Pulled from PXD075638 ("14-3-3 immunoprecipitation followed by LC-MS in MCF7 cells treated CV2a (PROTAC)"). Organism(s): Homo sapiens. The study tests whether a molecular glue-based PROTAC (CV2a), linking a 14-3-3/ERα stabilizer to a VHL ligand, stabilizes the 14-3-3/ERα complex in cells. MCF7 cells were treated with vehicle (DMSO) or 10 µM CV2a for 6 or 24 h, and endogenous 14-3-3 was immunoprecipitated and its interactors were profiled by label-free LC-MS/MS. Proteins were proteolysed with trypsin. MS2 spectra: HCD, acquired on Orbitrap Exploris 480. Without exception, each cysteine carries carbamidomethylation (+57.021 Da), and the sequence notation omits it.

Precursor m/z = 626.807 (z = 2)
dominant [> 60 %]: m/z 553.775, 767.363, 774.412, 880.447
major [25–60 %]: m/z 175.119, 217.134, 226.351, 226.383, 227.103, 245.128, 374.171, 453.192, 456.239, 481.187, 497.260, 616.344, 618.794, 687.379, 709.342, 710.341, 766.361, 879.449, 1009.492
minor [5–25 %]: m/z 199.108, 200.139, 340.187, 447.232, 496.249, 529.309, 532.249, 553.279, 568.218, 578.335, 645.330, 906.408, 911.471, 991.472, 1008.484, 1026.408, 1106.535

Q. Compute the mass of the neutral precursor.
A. 1251.599 Da, where the mass equals 2 times (m/z − 1.00728).

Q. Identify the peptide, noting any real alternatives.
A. FPELGPDGHQR
Certainty: 99%

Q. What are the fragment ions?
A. 175.119: y1, 217.134: a2, 245.128: b2, 340.187: internal PEL, 374.171: b3, 497.260: y4, 553.279: y10(2+), 709.342: y6, 766.361: y7, 879.449: y8, 991.472: y9-NH3, 1008.484: y9